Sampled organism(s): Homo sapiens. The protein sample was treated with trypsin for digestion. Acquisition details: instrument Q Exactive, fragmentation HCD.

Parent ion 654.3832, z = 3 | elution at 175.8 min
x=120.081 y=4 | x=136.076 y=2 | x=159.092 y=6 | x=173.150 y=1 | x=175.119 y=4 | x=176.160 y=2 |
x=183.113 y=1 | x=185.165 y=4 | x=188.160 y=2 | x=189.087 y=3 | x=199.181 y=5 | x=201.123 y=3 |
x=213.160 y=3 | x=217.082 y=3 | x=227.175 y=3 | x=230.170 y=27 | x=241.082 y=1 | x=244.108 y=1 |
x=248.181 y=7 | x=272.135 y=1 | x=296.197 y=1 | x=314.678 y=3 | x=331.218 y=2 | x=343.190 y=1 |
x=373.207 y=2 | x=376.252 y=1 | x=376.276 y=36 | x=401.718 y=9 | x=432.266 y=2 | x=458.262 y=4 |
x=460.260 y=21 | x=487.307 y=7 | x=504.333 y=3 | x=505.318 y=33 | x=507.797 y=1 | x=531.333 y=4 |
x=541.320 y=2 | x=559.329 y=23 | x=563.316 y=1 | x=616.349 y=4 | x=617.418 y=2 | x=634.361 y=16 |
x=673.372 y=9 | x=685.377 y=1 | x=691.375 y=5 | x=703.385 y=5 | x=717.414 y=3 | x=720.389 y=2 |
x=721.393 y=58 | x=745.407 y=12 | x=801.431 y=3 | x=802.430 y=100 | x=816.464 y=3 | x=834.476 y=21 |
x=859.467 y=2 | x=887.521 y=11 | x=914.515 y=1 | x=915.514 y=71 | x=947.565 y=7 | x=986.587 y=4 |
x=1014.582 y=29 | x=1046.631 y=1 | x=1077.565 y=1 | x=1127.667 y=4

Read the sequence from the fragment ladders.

The neutral mass of the precursor (m/z 654.3832, 3+) is 1960.128 Da.

y series, reading in from the C-terminus, initial value water plus a proton (19.018):
y1 376.276: +357.258 = K(+229.16)
y2 505.318: +129.042 = E
y3 634.361: +129.043 = E
y4 721.393: +87.032 = S
y5 834.476: +113.083 = L/I
y6 947.565: +113.089 = L/I
y7 1046.631: +99.066 = V
Remaining mass between the last y ion and MH+: 914.50 = a gap (residues unknown)

With a proton (1.007) as the starting point, the b ladder from the N-terminus reads:
b1 331.218: +330.211 = T with the terminal +229.16
b2 460.260: +129.042 = E
b3 559.329: +99.069 = V
b4 745.407: +186.078 = W
b5 802.430: +57.023 = G
b6 915.514: +113.084 = L/I
b7 1014.582: +99.068 = V
b8 1127.667: +113.085 = L/I

Matched peptide: [+229.1629]-TEVWGLVLLSEEK[+229.1629]. Calculated mass: 1960.129 Da. The masses do not tell L from I, so that choice is not read from the ladders.

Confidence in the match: 99%
Peak assignments: 159.092 [imm(W)]; 183.113 [int(LS-H2O)]; 185.165 [int(LV-CO)]; 189.087 [int(SE-CO)]; 199.181 [int(LL-CO)]; 201.123 [int(LS)]; 213.160 [int(LV)]; 217.082 [int(SE)]; 227.175 [int(LL)]; 230.170 [tag ion]; 244.108 [int(WG)]; 331.218 [b1]; 376.276 [y1]; 432.266 [a2]; 460.260 [b2]; 487.307 [y2-H2O]; 505.318 [y2]; 531.333 [a3]; 541.320 [b3-H2O]; 559.329 [b3]; 616.349 [y3-H2O]; 634.361 [y3]; 703.385 [y4-H2O]; 717.414 [a4]; 721.393 [y4]; 745.407 [b4]; 802.430 [b5]; 816.464 [y5-H2O]; 834.476 [y5]; 887.521 [a6]; 915.514 [b6]; 947.565 [y6]; 986.587 [a7]; 1014.582 [b7]; 1046.631 [y7]; 1127.667 [b8]